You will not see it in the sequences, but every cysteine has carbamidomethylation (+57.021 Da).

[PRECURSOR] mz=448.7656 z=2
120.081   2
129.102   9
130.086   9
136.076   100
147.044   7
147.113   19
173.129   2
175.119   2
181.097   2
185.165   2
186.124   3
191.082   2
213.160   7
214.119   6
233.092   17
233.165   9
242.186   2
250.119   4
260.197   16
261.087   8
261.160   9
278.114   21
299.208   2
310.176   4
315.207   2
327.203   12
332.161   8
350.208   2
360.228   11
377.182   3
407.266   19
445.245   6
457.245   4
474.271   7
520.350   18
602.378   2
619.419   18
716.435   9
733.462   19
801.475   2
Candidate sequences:
* YNVLFIK: confident, 99%
Modifications: none
Calculated monoisotopic mass: 895.5167 Da
Error: -0.1 ppm
Bond coverage: 6 of 6
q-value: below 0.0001
Measured neutral mass: 895.517 Da
Peak assignments: 120.08: immonium F, 129.10: y1-H2O, 130.09: y1-NH3, 136.08: immonium Y, 147.11: y1, 185.17: int VL-CO, 186.12: int NV-CO, 213.16: int VL, 214.12: int NV, 233.17: int LF-CO, 242.19: y2-H2O, 250.12: a2, 260.20: y2, 261.09: b2-NH3, 261.16: int LF, 278.11: b2, 327.20: int NVL, 360.23: int VLF, 377.18: b3, 407.27: y3, 474.27: int NVLF, 520.35: y4, 619.42: y5, 716.44: y6-NH3, 733.46: y6

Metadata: Species listed for the study: Sulfurospirillum multivorans and Sulfurospirillum cavolei NBRC 109482. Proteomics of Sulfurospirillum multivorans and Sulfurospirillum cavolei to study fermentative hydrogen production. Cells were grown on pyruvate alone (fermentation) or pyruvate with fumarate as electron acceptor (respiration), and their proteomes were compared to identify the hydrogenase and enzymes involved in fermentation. The digesting enzyme was trypsin. MS2 spectra: HCD, acquired on Orbitrap Fusion.